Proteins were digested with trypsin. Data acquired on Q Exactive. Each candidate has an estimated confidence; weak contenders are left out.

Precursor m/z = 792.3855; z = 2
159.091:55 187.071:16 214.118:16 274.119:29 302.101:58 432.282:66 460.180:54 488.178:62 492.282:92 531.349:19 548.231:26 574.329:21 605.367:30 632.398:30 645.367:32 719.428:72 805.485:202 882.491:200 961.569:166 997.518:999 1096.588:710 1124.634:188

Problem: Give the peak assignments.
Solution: 432.282 (y4); 531.349 (y5); 632.398 (y6); 719.428 (y7); 882.491 (y8); 997.518 (y9); 1096.588 (y10); 187.071 (b2); 302.101 (b3); 488.178 (b4); 460.180 (a4); 159.091 (imm W)

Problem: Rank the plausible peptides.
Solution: DADWVDYSTVTALK (0.99)

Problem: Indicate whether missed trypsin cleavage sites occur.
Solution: No site was missed.

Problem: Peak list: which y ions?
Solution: y4, y5, y6, y7, y8, y9 and y10.

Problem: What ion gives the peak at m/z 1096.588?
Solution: Ion y10 is the peak at m/z 1096.588: the last 10 residues (VDYSTVTALK), charge 1+.

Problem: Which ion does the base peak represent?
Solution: The peak at m/z 997.518 belongs to y9, i.e. the last 9 residues (DYSTVTALK), charge 1+.